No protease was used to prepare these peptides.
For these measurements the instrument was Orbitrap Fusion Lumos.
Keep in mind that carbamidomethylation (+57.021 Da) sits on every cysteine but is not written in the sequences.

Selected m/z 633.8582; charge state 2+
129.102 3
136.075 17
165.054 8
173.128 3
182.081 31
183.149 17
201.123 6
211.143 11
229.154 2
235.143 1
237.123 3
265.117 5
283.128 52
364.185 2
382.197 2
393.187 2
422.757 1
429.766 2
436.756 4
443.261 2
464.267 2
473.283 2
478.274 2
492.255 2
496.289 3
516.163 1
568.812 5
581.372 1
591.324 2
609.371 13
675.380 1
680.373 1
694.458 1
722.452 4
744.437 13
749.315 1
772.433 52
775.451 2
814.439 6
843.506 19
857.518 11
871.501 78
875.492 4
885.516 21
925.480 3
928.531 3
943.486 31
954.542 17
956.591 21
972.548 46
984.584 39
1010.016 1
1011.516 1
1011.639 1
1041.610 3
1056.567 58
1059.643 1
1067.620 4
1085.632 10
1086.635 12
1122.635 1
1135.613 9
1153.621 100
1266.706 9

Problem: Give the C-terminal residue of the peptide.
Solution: Tyrosine (Y).

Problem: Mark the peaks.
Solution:
182.081  y1 +Y
283.128  y2 +T
382.197  y3 +V
814.439  y6 +RLY
943.486  y7 +E
1056.567  y8 +I
1153.621  y9 +P
211.143  b2 +IP
609.371  b5 +IER
722.452  b6 +L
885.516  b7 +Y
443.261  b7++
984.584  b8 +V
1085.632  b9 +T
265.117  y2-H2O
364.185  y3-H2O
925.480  y7-H2O
1135.613  y9-H2O
1067.620  b9-H2O
183.149  a2
581.372  a5
694.458  a6
857.518  a7
956.591  a8
1266.706  precursor
173.128  int VT-CO
201.123  int VT
496.289  int PIER
772.433  int PIERLY
136.075  imm. Y
1086.635  b9 M+1

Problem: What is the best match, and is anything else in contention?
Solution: IPIERLYVTY - firm

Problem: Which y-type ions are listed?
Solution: y1, y2, y3, y6, y7, y8 and y9.

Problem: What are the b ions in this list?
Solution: b2, b5, b6, b7, b8 and b9.

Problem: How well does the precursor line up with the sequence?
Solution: The calculated m/z equals 633.8583; accordingly, the error equals -0.1 ppm.